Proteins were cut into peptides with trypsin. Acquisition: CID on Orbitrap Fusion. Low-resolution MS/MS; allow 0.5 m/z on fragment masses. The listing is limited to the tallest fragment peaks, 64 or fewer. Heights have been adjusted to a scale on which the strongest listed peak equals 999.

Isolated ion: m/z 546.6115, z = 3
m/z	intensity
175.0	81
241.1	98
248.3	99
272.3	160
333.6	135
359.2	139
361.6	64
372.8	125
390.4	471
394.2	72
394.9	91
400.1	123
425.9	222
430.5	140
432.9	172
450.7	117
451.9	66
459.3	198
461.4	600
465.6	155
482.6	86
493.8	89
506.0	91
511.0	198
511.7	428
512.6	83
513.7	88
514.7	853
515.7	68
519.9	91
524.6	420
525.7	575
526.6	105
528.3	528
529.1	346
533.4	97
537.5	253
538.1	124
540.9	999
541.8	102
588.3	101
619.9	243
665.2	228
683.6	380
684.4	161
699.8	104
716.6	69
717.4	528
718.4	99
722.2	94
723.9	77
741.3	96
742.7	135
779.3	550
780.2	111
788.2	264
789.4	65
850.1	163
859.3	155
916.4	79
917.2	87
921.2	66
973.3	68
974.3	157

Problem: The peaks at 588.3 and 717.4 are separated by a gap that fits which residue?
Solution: Gap of 129.1 observed, consistent with residue mass 129.0 for glutamate (E).

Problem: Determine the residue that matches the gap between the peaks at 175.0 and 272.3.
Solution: The gap is 97.3, which matches proline (P), residue mass 97.1.

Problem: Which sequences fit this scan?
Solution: [TMT6plex]-TGAEEAAGGHQQPR - secure, 99%

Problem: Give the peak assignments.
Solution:
- 175.0: y1
- 272.3: y2
- 361.6: y6++
- 390.4: y7++
- 394.2: y11+++
- 400.1: y3
- 425.9: y8++
- 430.5: b7++
- 459.3: b3
- 461.4: y9++
- 525.7: y10++
- 528.3: y4
- 540.9: parent-H2O+++
- 588.3: b4
- 619.9: b11++
- 665.2: y5
- 683.6: b12++
- 717.4: b5
- 718.4: b5 13C
- 722.2: y6
- 779.3: y7
- 780.2: y7 13C
- 788.2: b6
- 859.3: b7
- 916.4: b8
- 921.2: y9
- 973.3: b9